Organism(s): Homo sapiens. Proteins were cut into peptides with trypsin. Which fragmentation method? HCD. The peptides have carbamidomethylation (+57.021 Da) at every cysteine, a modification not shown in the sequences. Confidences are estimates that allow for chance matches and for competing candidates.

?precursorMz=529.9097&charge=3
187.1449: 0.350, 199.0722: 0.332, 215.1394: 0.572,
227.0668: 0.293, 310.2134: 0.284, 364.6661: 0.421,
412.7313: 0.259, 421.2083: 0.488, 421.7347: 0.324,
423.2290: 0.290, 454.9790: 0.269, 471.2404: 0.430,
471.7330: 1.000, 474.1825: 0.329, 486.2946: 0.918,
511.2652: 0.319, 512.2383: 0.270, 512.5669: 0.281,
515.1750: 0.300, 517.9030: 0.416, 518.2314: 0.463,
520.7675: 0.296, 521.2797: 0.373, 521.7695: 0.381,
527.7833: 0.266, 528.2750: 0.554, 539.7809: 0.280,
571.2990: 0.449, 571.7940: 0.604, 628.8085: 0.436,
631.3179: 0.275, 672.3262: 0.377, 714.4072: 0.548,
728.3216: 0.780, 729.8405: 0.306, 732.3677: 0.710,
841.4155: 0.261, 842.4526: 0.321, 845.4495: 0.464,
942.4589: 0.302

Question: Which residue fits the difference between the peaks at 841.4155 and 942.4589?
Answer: The spacing comes out at 101.0434. That corresponds to threonine (T), residue mass 101.0477.

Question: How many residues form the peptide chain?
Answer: Peptide length = 14 residues.

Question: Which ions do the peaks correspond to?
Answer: b2-18 = 227.0668 | y6^2 = 364.6661 | y7^2 = 421.2083 | y8^2 = 471.7330 | b5-18 = 515.1750 | y9^2 = 528.2750 | y10^2 = 571.7940 | y11^2 = 628.8085 | y12^2 = 672.3262 | y6 = 728.3216 | y13^2 = 729.8405 | y7 = 841.4155 | y8 = 942.4589

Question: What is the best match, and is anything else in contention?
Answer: EDSNSLTLN[Deamidated]HEAEK (prob. 99%)

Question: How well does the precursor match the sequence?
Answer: Referenced to the computed m/z of 529.9093, the error is +0.8 ppm.